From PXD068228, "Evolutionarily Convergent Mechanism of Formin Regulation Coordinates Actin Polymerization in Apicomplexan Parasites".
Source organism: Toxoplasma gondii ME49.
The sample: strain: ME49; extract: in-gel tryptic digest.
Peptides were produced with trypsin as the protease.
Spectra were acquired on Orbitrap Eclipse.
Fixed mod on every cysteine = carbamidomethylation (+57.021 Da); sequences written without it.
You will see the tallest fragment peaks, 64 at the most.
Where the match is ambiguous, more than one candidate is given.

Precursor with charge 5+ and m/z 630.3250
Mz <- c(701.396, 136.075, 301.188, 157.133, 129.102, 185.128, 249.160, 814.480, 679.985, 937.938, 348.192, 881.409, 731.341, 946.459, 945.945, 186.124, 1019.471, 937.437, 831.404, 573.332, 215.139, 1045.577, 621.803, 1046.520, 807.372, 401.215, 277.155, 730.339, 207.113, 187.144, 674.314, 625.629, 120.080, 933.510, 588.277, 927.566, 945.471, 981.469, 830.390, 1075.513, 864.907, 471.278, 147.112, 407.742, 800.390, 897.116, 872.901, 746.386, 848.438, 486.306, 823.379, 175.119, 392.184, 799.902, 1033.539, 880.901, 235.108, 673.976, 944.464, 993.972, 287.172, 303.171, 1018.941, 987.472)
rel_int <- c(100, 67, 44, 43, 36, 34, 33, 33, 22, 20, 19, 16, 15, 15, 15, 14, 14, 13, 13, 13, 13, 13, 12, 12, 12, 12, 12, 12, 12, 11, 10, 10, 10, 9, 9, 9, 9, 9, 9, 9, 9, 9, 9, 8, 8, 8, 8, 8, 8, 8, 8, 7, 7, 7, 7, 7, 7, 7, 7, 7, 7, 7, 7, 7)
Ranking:
1) LAYLDAQKEQEAEKAEQQM[Oxidation]LLAGSGKPGK (very likely, 90%)
Calculated mass: 3146.5918 Da; Mass error: -1.0 ppm; Intensity explained: 53%; Cleavages seen: 9 of 28; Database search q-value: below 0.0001; Neutral mass: 3146.589 Da; Residues the ladder does not order: L1-A2, L4-M19, A22-G23, G25-K26, P27-G28
Ion assignments:
| m/z | ion |
|---|---|
| 147.112 | y1 |
| 301.188 | y3 |
| 486.306 | y5 |
| 573.332 | y6 |
| 287.172 | y6++ |
| 701.396 | y8 |
| 814.480 | y9 |
| 407.742 | y9++ |
| 927.566 | y10 |
| 185.128 | b2 |
| 348.192 | b3 |
| 129.102 | y1-H2O |
| 186.124 | y2-H2O |
| 157.133 | a2 |
| 207.113 | int. AY-CO |
| 235.108 | int. AY |
| 249.160 | int. YL-CO |
| 277.155 | int. YL |
| 392.184 | int. YLD |
| 136.075 | Y immonium |